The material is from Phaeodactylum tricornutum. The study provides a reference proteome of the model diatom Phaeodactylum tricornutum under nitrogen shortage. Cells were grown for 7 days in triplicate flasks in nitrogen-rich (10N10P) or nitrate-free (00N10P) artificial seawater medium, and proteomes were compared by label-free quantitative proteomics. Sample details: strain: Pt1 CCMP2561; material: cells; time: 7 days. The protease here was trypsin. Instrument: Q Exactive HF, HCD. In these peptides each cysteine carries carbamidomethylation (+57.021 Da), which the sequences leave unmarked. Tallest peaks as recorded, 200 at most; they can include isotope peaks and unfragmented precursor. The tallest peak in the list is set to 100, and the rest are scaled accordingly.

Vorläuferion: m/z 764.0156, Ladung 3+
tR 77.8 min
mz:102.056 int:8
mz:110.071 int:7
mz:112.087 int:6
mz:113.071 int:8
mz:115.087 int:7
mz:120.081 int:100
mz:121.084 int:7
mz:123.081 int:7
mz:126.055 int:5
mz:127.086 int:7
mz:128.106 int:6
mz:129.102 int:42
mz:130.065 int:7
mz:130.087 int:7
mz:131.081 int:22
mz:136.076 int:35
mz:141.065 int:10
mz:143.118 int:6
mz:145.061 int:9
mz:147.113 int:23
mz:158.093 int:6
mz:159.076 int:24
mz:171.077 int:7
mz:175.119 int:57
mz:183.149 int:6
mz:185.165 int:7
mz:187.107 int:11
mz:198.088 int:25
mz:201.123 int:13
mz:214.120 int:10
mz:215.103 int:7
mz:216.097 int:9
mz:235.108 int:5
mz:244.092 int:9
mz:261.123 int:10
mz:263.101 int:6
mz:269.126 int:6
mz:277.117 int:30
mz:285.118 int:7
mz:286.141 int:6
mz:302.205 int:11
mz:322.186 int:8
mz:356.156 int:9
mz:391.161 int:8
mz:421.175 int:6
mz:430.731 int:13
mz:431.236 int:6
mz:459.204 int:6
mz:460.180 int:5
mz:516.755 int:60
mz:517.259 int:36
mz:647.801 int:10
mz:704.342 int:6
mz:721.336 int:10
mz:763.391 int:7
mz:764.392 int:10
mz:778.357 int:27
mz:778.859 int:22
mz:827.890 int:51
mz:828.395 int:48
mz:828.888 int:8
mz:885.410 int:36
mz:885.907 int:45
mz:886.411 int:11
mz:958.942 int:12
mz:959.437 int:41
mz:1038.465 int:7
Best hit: ASGGTFDVNFFDGDRETGLER - very high
Mods: none
Chemical formula: C98H144N28O36
Calculated mass: 2289.0298 Da
Precursor mass error: -2.1 ppm
Bond coverage: 11 of 20
Protein: Bifunctional lysine-specific demethylase and histidyl-hydroxylase (PTTT1_LOCUS7846, A0A8J9SX23)
Residues: 399-419
Protein's organism: Phaeodactylum tricornutum
Observed mass: 2289.025 Da
Assignments:
immonium E 102.056
immonium R-17 112.087
immonium F 120.081
immonium F+i 121.084
a2 131.081
b2-18 141.065
int. SG 145.061
y1-17 158.093
b2 159.076
y1 175.119
int. DV-28 187.107
b3-18 198.088
int. DV 215.103
b3 216.097
int. FD-28 235.108
int. FD 263.101
b5-18 356.156
y7^2 430.731
y7^2+i 431.236
y9^2 516.755
y9^2+i 517.259
y11^2 647.801
y12^2 721.336
y13^2 778.357
y13^2+i 778.859
y14^2 827.890
y14^2+i 828.395
y15^2 885.410
y15^2+i 885.907
y15^2+2i 886.411
y16^2 958.942